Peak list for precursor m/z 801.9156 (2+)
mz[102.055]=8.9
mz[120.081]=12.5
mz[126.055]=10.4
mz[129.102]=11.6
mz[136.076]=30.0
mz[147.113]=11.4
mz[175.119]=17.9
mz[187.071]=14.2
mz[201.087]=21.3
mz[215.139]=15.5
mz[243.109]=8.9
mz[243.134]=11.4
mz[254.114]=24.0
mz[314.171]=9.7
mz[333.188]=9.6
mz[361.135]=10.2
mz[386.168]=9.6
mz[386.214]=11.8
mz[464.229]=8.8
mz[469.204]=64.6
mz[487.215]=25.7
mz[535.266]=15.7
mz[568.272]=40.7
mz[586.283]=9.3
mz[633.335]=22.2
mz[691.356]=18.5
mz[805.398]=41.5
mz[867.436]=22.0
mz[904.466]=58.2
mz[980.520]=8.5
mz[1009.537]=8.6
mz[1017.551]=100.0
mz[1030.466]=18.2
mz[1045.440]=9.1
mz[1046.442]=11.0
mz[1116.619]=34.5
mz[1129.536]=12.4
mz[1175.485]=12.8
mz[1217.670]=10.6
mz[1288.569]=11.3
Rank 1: (ac)-TQNTVIVNGVAMASR
Conf.: 0.99
PTMs: acetylation on the N-terminus; Formula: C66H115N21O23S; Theoretical neutral mass: 1601.8195 Da; Precursor mass error: -1.8 ppm; Protein match: Transmembrane protein 176B (TMEM176B, Q3YBM2); Position in protein: 2-16; Neutral mass: 1601.817 Da
Marked peaks: 175.119 y1, 333.188 y3, 464.229 y4, 535.266 y5, 691.356 y7, 805.398 y8, 904.466 y9, 1017.551 y10, 1116.619 y11, 1217.670 y12, 386.168 b3, 487.215 b4, 586.283 b5, 254.114 b2-18, 469.204 b4-18, 568.272 b5-18, 243.109 QN internal

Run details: The material is from Homo sapiens. Experimental condition: material: kidney tissue; method: LC-MS/MS, Q Exactive HF. Digestion was done with trypsin. Fragmentation used: HCD.